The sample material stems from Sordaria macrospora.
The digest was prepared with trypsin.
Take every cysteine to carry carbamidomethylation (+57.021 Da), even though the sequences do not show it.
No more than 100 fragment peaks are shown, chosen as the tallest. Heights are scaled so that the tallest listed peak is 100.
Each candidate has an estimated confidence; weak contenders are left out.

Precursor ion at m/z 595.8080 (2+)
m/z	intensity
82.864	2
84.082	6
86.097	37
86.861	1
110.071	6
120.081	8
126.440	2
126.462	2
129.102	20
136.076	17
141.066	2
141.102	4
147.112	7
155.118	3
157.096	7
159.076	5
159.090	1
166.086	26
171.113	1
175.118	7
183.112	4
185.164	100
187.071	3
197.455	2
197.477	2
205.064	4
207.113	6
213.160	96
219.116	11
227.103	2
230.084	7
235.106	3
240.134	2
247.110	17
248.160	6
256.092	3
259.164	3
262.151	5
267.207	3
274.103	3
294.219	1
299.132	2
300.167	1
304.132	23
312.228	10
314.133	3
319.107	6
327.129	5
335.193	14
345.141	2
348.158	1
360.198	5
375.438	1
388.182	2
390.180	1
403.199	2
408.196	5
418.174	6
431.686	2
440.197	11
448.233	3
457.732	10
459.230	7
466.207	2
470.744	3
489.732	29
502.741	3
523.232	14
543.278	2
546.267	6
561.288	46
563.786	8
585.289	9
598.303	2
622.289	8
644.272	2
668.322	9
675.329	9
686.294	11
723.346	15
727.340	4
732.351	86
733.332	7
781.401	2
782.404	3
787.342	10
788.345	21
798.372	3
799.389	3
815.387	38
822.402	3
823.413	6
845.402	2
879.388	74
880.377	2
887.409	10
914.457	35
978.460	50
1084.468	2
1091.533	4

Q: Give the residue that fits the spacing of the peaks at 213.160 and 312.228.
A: The peaks are 99.068 apart, matching valine (V) with residue mass 99.068.

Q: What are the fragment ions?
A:
84.082  imm. K-17
86.097  imm. L/I
129.102  y1-18
147.112  y1
185.164  a2
205.064  M(ox)G internal
213.160  b2
219.116  VM(ox)-28 internal
227.103  PE internal
247.110  VM(ox) internal
248.160  y2
294.219  b3-18
304.132  VM(ox)G internal
312.228  b3
314.133  PES internal
319.107  M(ox)GN internal
335.193  y3
360.198  LVM(ox) internal
408.196  y8-64^2
418.174  VM(ox)GN internal
431.686  y8-17^2
440.197  y8^2
457.732  y9-64^2
489.732  y9^2
543.278  y5-18
546.267  y10^2
561.288  y5
675.329  y6
732.351  y7
815.387  y8-64
879.388  y8
914.457  y9-64
978.460  y9
1091.533  y10

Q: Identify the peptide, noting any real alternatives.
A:
  VLVM(ox)GNPESTK | 0.99

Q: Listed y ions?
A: y1, y2, y3, y5, y6, y7, y8, y9 and y10.

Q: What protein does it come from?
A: Uncharacterized protein (SMACR_08935, A0A8S8ZPW9), residues 28 to 38.

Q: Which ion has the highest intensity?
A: Assignment for m/z 185.164: a2, i.e. the first 2 residues (VL), charge 1+, minus CO.